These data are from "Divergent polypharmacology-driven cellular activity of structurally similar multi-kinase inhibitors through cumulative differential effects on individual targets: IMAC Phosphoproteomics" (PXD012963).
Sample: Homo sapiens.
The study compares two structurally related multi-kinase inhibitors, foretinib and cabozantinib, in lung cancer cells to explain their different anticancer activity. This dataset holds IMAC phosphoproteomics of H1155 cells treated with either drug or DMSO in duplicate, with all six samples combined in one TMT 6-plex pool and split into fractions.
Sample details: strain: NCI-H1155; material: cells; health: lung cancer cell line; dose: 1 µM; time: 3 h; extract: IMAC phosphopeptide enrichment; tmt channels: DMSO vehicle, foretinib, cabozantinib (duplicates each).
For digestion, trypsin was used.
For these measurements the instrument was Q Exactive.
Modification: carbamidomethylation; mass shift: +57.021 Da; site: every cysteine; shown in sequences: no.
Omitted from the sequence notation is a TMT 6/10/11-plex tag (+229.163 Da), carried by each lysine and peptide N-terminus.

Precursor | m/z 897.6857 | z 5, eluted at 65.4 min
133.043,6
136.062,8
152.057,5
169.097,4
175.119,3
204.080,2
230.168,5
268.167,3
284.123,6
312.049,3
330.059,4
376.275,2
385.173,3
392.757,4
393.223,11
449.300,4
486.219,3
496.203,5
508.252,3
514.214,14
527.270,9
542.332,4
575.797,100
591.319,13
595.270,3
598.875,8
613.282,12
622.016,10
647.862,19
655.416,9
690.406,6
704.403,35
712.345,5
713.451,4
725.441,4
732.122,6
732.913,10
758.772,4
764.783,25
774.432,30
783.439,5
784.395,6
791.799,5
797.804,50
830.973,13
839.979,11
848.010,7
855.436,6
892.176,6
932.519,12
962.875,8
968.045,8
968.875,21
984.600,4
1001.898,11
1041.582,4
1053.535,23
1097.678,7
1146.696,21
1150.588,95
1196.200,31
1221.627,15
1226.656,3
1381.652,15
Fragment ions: y1 +R = 175.119, y3 +FA = 393.223, y4 +D = 508.252, y6 +YI = 784.395, y7 +A = 855.436, y9 +PT = 1053.535, y9++ = 527.270, y10 +P = 1150.588, y10++ = 575.797, y11 +A = 1221.627, y12 +C = 1381.652, b6++ = 591.319, b7++ +L = 647.862, b8++ +I = 704.403, b9++ +G = 732.913, b10++ +T = 783.439, b11++ +L = 839.979, b13++ +NA = 932.519, b14++ +A = 968.045, b15+++ +K = 764.783, b16++ +V = 1196.200, b16+++ = 797.804, b19+++ +PAD = 892.176, b21+++ +TE = 968.875, b22+++ +V = 1001.898, b3-H3PO4++ = 392.757, b4-H3PO4++ = 449.300, b6-H3PO4++ = 542.332, b7-H3PO4++ = 598.875, b8-H3PO4++ = 655.416, b10-H2O++ = 774.432, b11-H2O++ = 830.973, b12-H3PO4++ = 848.010, b15-H3PO4++ = 1097.678, PA internal = 169.097, VPA internal = 268.167, PAD internal = 284.123, PADT internal = 385.173, PADTE internal = 514.214, PADTEV internal = 613.282, immonium C(cam) = 133.043, whole tag = 230.168
Sequences that fit:
- KQS[+79.9663]LGELIGTLNAAKVPADTEVVCAPPTAYIDFAR with an M+1 precursor, probability 0.99
Modifications: phosphorylation on S3
Elemental formula: C189[13C]12H328N46[15N]3O61PS
Theoretical neutral mass: 4482.3842 Da
Share of listed intensity explained: 85%
Taxon: Homo sapiens
Observed mass: 4483.392 Da (M+1 peak)
Residues the ladder does not order: K1-E6, N12-A13, P17-D19, T20-E21, P27-T28, Y30-I31, F33-A34